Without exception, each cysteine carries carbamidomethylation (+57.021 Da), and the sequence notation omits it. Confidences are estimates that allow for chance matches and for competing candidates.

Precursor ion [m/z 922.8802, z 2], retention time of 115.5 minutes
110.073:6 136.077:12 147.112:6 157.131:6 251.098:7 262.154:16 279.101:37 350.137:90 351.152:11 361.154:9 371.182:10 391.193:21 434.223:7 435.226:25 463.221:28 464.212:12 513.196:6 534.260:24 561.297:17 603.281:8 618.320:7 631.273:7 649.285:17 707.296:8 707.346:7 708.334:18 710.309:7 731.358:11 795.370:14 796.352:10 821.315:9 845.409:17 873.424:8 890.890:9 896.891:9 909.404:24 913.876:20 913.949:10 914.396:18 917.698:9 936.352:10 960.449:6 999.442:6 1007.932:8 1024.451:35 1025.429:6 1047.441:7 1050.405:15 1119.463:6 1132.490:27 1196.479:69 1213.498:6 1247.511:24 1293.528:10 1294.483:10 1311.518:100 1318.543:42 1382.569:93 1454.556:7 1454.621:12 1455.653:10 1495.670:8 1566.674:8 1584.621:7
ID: YDALADGDDNSM(ox)GLESR
Confidence: high
Mods: oxidation on M12
Theoretical neutral mass: 1843.7530 Da
Mass error: -3.9 ppm
Share of listed intensity explained: 72%
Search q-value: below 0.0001
Measured neutral mass: 1843.746 Da
Ion assignments:
110.073 6 ?
136.077 12 immonium Y
147.112 6 ?
157.131 6 ?
251.098 7 a2
262.154 16 y2
279.101 37 b2
350.137 90 b3
351.152 11 ?
361.154 9 ?
371.182 10 ?
391.193 21 y3
434.223 7 ?
435.226 25 a4
463.221 28 b4
464.212 12 ?
513.196 6 ?
534.260 24 b5
561.297 17 y5
603.281 8 ?
618.320 7 ?
631.273 7 b6-H2O
649.285 17 b6
707.296 8 ?
707.346 7 ?
708.334 18 y6
710.309 7 ?
731.358 11 ?
795.370 14 y7
796.352 10 ?
821.315 9 b8
845.409 17 y8-CH4SO
873.424 8 ?
890.890 9 precursor-CH4SO++
896.891 9 ?
909.404 24 y8
913.876 20 precursor-H2O++
913.949 10 ?
914.396 18 ?
917.698 9 ?
936.352 10 b9
960.449 6 ?
999.442 6 ?
1007.932 8 ?
1024.451 35 y9
1025.429 6 ?
1047.441 7 ?
1050.405 15 b10
1119.463 6 ?
1132.490 27 y11-CH4SO
1196.479 69 y11
1213.498 6 ?
1247.511 24 y12-CH4SO
1293.528 10 ?
1294.483 10 y12-NH3
1311.518 100 y12
1318.543 42 ?
1382.569 93 y13
1454.556 7 b14
1454.621 12 ?
1455.653 10 ?
1495.670 8 ?
1566.674 8 y15
1584.621 7 ?

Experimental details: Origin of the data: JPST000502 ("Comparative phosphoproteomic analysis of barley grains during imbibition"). Experimental condition: organism: Hordeum vulgare; strain: Golden Promise; material: embryo; extract: phosphopeptide enrichment (HAMMOC, titania). Proteins were subjected to digestion with trypsin. Instrument used: TripleTOF 5600.